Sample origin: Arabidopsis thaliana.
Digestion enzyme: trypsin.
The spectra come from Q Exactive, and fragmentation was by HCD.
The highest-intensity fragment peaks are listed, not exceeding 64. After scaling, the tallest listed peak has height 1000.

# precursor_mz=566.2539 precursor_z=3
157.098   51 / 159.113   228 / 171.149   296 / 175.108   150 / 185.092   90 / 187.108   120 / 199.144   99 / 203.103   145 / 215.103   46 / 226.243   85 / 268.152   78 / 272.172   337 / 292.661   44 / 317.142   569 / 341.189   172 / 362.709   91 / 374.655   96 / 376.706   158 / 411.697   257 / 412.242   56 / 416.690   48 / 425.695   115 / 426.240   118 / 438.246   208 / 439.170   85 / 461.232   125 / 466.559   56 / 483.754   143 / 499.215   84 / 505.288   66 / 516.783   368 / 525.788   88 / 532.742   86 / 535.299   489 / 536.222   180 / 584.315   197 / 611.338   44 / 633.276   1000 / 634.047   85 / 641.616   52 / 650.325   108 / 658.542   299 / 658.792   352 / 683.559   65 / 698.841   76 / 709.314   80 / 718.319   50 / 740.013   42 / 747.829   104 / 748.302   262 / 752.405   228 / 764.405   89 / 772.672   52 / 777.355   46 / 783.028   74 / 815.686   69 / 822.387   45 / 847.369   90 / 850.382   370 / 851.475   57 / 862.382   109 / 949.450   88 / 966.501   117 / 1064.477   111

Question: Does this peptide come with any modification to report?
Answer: Yes. The peptide carries the following: phosphorylation on S6 and phosphorylation on S13.

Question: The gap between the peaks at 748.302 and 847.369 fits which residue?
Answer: Observed difference: 99.067. Matching residue: valine (V). Residue mass: 99.068.

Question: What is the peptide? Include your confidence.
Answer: TTGRVS[Phospho]PAVDPPS[Phospho]PR
Confidence: 99%

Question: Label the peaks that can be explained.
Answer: 633.276: y5; 317.142: y5++; 535.299: y5-H3PO4; 850.382: b8; 272.172: y2; 748.302: y6; 752.405: b8-H3PO4; 438.246: y4-H3PO4; 584.315: b6-H3PO4; 536.222: y4; 341.189: y3-H3PO4; 376.706: b8-H3PO4++; 175.108: a2; 203.103: b2; 483.754: b10-H3PO4++; 187.108: int(VD-CO); 426.240: b9-H3PO4++; 966.501: b10-H3PO4; 425.695: b8++; 1064.477: b10; 650.325: y6-H3PO4; 747.829: y13++; 374.655: y6++; 847.369: y7; 185.092: b2-H2O; 949.450: b9; 532.742: b10++; 439.170: y3; 268.152: y5-H3PO4++; 698.841: y13-H3PO4++; 851.475: b9-H3PO4; 416.690: b8-H2O++; 215.103: int(VD); 822.387: a8; 292.661: b6-H3PO4++

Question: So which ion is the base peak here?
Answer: Identity of m/z 633.276: y5 - the last 5 residues (PPSPR), charge 1+.